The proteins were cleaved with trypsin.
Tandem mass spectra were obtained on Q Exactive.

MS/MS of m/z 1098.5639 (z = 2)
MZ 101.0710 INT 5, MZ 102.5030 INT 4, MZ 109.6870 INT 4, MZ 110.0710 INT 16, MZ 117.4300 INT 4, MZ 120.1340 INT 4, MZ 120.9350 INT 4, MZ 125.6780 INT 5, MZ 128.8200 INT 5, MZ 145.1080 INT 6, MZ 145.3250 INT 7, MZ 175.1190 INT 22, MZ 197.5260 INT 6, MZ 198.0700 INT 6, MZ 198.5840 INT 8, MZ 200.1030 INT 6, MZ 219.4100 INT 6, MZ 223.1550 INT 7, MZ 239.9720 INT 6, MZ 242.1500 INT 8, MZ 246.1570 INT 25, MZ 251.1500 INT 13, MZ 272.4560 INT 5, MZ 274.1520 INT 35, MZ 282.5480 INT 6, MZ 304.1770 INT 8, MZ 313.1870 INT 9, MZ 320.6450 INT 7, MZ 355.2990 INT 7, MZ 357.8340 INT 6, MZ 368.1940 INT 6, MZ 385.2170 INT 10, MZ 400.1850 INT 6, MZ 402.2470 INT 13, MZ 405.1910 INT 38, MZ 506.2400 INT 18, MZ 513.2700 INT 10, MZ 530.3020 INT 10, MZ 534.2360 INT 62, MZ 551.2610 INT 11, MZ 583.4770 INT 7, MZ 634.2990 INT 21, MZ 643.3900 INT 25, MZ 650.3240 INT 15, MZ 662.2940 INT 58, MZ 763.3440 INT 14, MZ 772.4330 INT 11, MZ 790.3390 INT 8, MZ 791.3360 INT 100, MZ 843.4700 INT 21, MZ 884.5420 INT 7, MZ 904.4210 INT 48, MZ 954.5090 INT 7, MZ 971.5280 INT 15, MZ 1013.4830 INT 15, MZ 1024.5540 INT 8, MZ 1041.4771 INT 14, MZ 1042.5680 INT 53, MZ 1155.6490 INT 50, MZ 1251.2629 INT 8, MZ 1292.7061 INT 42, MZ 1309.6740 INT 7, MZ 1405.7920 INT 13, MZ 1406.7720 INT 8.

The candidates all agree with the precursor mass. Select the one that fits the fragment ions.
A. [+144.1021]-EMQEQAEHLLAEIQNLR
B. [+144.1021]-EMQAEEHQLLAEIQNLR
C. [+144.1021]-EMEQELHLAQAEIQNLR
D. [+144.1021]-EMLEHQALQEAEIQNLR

Option: C; peptide: [+144.1021]-EMEQELHLAQAEIQNLR.

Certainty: 0.99
Fragment matches: imm Q = 101.07, imm H = 110.07, whole tag = 145.11, y(1) = 175.12, internal AQ = 200.10, internal LH-28 = 223.16, internal IQ = 242.15, a(1) = 246.16, internal LH = 251.15, b(1) = 274.15, internal LAQ = 313.19, y(3)-17 = 385.22, internal AQAE = 400.19, y(3) = 402.25, b(2) = 405.19, a(3) = 506.24, y(4) = 530.30, b(3) = 534.24, a(4) = 634.30, y(5) = 643.39, b(4) = 662.29, a(5) = 763.34, y(6) = 772.43, b(5) = 791.34, y(7) = 843.47, b(6) = 904.42, y(8)-17 = 954.51, y(8) = 971.53, a(7) = 1013.48, y(9)-18 = 1024.55, b(7) = 1041.48, y(9) = 1042.57, y(10) = 1155.65, y(11) = 1292.71, y(12) = 1405.79